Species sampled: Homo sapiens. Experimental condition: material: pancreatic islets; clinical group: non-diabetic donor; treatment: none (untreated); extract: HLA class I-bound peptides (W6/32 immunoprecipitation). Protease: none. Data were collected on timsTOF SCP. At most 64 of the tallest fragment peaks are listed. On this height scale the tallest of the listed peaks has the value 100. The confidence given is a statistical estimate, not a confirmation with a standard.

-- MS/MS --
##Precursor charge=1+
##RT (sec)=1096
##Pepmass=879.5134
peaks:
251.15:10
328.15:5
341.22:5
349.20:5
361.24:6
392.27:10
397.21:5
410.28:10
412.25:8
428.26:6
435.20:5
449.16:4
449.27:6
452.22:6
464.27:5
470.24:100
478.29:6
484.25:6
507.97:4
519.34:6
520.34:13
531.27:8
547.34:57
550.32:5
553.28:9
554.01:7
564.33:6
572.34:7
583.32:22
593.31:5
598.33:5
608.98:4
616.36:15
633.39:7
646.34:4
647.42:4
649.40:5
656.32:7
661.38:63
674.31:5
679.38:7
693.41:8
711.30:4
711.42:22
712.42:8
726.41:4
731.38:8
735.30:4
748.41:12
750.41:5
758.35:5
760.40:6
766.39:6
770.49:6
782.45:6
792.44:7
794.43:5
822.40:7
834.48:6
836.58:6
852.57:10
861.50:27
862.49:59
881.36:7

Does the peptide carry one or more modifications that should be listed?
No modification to report.

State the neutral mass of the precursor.
M = (m/z − 1.00728) × 1 = 878.506 Da.

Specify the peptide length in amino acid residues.
Peptide length = 8 residues.

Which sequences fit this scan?
PAKLHNSL (almost certain, 99%)

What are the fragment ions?
251.15 → int LH
392.27 → b_4-H2O
410.28 → b_4
452.22 → y_4-H2O
470.24 → y_4
519.34 → a_5
547.34 → b_5
583.32 → y_5
633.39 → a_6
661.38 → b_6
693.41 → y_6-H2O
711.42 → y_6
712.42 → y_6 isotope
731.38 → b_7-NH3
748.41 → b_7
782.45 → y_7
861.50 → parent-H2O
862.49 → parent-NH3